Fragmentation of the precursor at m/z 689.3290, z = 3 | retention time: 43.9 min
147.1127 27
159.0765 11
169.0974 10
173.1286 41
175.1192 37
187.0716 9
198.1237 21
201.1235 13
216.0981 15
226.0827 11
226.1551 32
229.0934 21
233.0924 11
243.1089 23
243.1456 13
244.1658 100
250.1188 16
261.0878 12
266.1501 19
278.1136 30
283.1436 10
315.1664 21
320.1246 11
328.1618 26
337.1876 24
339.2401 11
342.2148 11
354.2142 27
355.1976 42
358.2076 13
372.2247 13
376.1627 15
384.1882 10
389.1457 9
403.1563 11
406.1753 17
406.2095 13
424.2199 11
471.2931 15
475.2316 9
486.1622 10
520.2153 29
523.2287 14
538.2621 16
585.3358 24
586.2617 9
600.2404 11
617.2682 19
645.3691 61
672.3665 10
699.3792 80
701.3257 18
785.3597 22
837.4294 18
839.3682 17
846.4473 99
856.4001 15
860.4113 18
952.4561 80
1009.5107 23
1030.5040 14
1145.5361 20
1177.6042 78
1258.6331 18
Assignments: 147.1127 y1; 159.0765 internal AS; 169.0974 internal PA; 226.1551 y2-18; 229.0934 internal NN; 243.1089 internal NQ; 244.1658 y2; 250.1188 a2; 261.0878 b2-17; 266.1501 internal PPA; 278.1136 b2; 328.1618 internal NNV; 337.1876 internal PPAA; 354.2142 y3-18; 355.1976 y3-17; 372.2247 y3; 376.1627 internal FNN; 389.1457 b3-17; 406.1753 b3; 424.2199 internal PPAAS; 471.2931 y4; 475.2316 internal FNNV; 520.2153 b4; 538.2621 internal PPAASN; 585.3358 y5; 600.2404 b5-17; 617.2682 b5; 699.3792 y6; 785.3597 b7; 839.3682 b8-17; 846.4473 y7; 856.4001 b8; 1009.5107 y8
Hits:
* YNQNPPAASNYFNNVQPK - 0.99
Modifications: none; Mass error: -0.1 ppm; Share of listed intensity explained: 57%; Bond coverage: 14 of 17; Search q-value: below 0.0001; Neutral mass: 2064.965 Da
Further peaks fit a co-eluting peptide: SIPKDC(cam)ELIFR (2+, m/z 689.36): 175.1192 y1; 201.1235 b2; 701.3257 b6; 837.4294 y6; 952.4561 y7; 1177.6042 y9

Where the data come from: Material from Schistosoma mansoni was analysed. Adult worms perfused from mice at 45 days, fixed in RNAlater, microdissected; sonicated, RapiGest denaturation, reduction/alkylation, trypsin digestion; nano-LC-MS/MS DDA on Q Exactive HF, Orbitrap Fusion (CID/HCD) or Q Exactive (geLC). Experimental condition: material: esophageal fragment; time: adult, 45 days after mouse infection. The enzyme used for digestion was trypsin.